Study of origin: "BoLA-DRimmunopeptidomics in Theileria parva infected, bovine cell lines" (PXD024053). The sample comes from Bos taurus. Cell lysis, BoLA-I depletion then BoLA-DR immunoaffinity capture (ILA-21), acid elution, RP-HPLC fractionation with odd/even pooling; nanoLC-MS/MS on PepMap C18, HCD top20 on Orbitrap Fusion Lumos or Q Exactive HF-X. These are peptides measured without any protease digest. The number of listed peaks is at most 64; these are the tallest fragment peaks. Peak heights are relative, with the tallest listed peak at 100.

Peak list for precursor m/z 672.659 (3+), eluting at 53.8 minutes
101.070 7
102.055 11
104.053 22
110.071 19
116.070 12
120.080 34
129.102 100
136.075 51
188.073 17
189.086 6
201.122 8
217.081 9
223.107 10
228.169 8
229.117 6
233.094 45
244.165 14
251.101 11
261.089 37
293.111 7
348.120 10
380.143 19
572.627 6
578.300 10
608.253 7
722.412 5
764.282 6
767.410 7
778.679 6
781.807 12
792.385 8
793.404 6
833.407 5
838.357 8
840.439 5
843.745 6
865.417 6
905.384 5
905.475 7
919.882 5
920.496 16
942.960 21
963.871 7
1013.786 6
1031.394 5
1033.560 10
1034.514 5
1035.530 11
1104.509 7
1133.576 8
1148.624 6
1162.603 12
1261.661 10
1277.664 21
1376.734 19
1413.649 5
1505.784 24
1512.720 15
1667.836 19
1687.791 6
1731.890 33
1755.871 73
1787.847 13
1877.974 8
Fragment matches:
  116.070 y1 +P
  244.165 y2 +K
  1035.530 y9
  1148.624 y10 +I
  1277.664 y11 +E
  1376.734 y12 +V
  1505.784 y13 +E
  1755.871 y15 +SY
  942.960 y16²⁺ +E
  261.089 b2 +ME
  348.120 b3 +S
  233.094 a2
  380.143 int ESY
  101.070 Q immonium
  102.055 E immonium
  104.053 M immonium
  136.075 Y immonium
Suggested sequence: MESYEVEIDGKTYQVKP
Probability correct: 99%
Modifications: none; Formula: C89H138N20O31S; Theoretical neutral mass: 2014.9558 Da; Share of listed intensity explained: 43%; Backbone bonds with an ion: 10 of 16; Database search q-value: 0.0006; Order not shown by the fragments: D9-V15